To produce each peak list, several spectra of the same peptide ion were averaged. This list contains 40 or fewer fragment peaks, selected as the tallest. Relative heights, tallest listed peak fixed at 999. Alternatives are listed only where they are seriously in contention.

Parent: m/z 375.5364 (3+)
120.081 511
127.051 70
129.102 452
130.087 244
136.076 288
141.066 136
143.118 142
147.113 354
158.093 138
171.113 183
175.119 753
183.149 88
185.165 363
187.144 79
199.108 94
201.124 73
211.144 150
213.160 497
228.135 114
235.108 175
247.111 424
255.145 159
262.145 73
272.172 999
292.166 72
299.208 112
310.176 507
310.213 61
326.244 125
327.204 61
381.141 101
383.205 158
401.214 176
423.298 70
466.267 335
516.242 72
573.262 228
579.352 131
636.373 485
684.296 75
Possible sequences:
1. IVLPEGDEPR, probability 99%
PTMs: none; Monoisotopic mass: 1123.5873 Da; Protein match: Phosphate acetyltransferase (pta, P0A9M8); Species: Escherichia coli
Peak assignments: 175.12 = y1, 272.17 = y2, 401.21 = y3, 516.24 = y4, 573.26 = y5, 213.16 = b2, 326.24 = b3, 423.30 = b4, 158.09 = y1-NH3, 255.15 = y2-NH3, 383.21 = y3-H2O, 684.30 = y6-H2O, 185.17 = a2, 183.15 = int(LP-CO), 211.14 = int(LP), 310.21 = int(VLP)

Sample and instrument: Taxonomy: Escherichia coli. Fragmented using HCD.